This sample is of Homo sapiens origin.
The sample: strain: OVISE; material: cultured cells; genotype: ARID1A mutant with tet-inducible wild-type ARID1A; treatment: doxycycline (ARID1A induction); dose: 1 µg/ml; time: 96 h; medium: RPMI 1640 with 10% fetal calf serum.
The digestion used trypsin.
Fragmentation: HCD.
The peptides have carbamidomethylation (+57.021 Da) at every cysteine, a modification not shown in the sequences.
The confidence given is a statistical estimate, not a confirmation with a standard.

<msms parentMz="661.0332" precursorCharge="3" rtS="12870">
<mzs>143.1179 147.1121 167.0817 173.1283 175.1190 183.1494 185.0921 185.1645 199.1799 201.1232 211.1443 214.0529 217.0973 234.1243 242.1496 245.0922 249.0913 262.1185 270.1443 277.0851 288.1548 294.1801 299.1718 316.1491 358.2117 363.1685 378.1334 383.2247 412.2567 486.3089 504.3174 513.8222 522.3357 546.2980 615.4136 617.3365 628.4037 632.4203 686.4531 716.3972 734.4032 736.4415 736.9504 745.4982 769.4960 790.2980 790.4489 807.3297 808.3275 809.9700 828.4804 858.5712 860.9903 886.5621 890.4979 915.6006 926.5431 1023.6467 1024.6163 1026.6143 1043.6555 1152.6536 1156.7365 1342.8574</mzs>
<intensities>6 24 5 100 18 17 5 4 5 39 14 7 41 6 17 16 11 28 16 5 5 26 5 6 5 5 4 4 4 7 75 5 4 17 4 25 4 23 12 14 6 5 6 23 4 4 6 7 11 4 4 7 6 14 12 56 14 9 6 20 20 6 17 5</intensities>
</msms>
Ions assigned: y1 at 147.1121; internal-PL-CO at 183.1494; internal-PL at 211.1443; a2 at 234.1243; internal-LQ at 242.1496; b2-NH3 at 245.0922; internal-TM[Oxidation] at 249.0913; b2 at 262.1185; internal-M[Oxidation]E at 277.0851; y2 at 294.1801; internal-LQG at 299.1718; internal-ESV at 316.1491; internal-PLF at 358.2117; b3 at 363.1685; internal-TM[Oxidation]E at 378.1334; internal-LQGL at 412.2567; y4-H2O at 486.3089; y4 at 504.3174; y9-NH3++ at 513.8222; y9++ at 522.3357; y11++ at 628.4037; y5 at 632.4203; y13++ at 736.4415; y6 at 745.4982; b7-H2O at 807.3297; b7-NH3 at 808.3275; y14++ at 809.9700; y7 at 858.5712; y8 at 915.6006; y9-NH3 at 1026.6143; y9 at 1043.6555; y10 at 1156.7365; y12 at 1342.8574
Peptide: FNTM[Oxidation]ESVLQGLLKPLFK
Est. probability: 0.99
Modifications: oxidation on M4
Elemental formula: C92H149N21O25S
Matched intensity: 54%
Backbone bonds with an ion: 14 of 16